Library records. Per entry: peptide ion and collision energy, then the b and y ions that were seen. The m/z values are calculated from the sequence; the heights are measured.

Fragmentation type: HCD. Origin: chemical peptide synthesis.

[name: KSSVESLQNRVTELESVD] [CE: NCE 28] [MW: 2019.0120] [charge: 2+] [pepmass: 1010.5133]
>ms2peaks
531.277   0.08 <b5> / 729.881   0.23 <b13^2+> / 786.423   0.38 <b14^2+> / 850.944   0.92 <b15^2+> / 894.460   0.77 <b16^2+> / 943.995   1.00 <b17^2+>

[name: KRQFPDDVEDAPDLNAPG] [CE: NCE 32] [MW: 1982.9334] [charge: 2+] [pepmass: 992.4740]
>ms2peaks
173.092   1.00 <y2> / 244.129   0.18 <y3> / 285.203   0.03 <b2> / 413.262   0.03 <b3> / 558.278   0.03 <b9^2+> / 560.330   0.12 <b4> / 615.791   0.12 <b10^2+> / 651.310   0.14 <b11^2+> / 683.336   0.08 <y7> / 699.836   0.05 <b12^2+>
757.350   0.31 <b13^2+> / 772.410   0.15 <b6> / 813.892   0.17 <b14^2+> / 870.913   0.35 <b15^2+> / 887.437   0.31 <b7> / 906.432   0.54 <b16^2+> / 986.505   0.06 <b8> / 1115.548   0.07 <b9> / 1230.575   0.29 <b10> / 1301.612   0.21 <b11>

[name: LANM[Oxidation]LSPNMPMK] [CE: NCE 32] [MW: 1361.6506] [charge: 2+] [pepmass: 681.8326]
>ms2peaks
147.113   0.16 <y1> / 185.128   0.13 <b2> / 278.153   0.05 <y2> / 299.171   0.25 <b3> / 375.206   0.78 <y3> / 446.207   0.19 <b4> / 506.247   0.13 <y4> / 532.750   0.06 <y9^2+> / 620.289   0.04 <y5> / 646.323   0.03 <b6>
717.342   0.89 <y6> / 804.374   1.00 <y7> / 917.458   0.60 <y8> / 1064.494   0.15 <y9>

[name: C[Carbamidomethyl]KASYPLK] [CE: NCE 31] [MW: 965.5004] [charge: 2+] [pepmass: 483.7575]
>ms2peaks
147.113   0.98 <y1> / 260.197   0.17 <y2> / 289.133   0.24 <b2> / 354.163   0.10 <b6^2+> / 357.250   0.57 <y3> / 360.170   0.15 <b3> / 403.742   0.15 <y7^2+> / 520.313   0.17 <y4> / 607.345   0.26 <y5> / 610.265   0.48 <b5>
678.382   1.00 <y6> / 806.477   0.13 <y7>